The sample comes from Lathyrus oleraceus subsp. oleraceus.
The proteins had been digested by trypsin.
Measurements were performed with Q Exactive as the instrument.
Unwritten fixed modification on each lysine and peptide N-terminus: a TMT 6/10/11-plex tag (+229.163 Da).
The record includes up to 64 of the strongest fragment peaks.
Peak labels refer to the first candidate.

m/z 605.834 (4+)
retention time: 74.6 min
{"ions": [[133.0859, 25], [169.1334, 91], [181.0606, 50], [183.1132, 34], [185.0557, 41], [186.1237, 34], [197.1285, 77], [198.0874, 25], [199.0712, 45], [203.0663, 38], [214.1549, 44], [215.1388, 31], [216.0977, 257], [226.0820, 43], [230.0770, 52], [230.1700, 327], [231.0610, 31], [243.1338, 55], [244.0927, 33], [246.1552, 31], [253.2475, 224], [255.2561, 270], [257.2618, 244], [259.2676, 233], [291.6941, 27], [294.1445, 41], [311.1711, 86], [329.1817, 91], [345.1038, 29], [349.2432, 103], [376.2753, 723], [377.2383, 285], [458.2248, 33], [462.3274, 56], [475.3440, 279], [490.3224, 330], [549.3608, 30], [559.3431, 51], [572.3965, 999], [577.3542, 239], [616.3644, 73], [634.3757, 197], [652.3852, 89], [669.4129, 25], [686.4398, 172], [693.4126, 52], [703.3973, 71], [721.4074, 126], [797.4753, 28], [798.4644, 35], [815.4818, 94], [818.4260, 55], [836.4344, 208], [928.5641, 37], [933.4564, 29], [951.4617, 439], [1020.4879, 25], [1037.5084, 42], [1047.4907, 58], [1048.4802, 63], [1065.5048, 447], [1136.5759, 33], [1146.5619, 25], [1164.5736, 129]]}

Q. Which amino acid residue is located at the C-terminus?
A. Lysine, symbol K.

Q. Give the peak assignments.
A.
- 169.13: int. PV-28
- 185.06: int. SD-18
- 197.13: int. PV
- 198.09: int. SQ-18
- 203.07: int. SD
- 215.14: int. IE-28
- 216.10: int. SQ
- 226.08: int. EN-18
- 230.08: int. DN
- 230.17: intact tag
- 231.06: int. DD
- 243.13: int. IE
- 244.09: int. EN
- 311.17: int. NPV
- 329.18: int. ISQ
- 345.10: int. DDN
- 349.24: a1
- 376.28: y1
- 377.24: b1
- 458.22: int. SQIE
- 462.33: a2
- 475.34: y2
- 490.32: b2
- 549.36: a3
- 559.34: b3-18
- 572.40: y3
- 577.35: b3
- 616.36: b4-18
- 634.38: b4
- 669.41: y4-17
- 686.44: y4
- 693.41: a5
- 703.40: b5-18
- 721.41: b5
- 797.48: y5-18
- 815.48: y5
- 818.43: b6-18
- 836.43: b6
- 928.56: y6
- 933.46: b7-18
- 951.46: b7
- 1037.51: a8
- 1047.49: b8-18
- 1048.48: b8-17
- 1065.50: b8
- 1136.58: a9
- 1146.56: b9-18
- 1164.57: b9

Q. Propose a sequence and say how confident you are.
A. FLSGSDDNVISQIENPVK (very high, 99%)

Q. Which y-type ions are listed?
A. y1, y2, y3, y4, y5 and y6.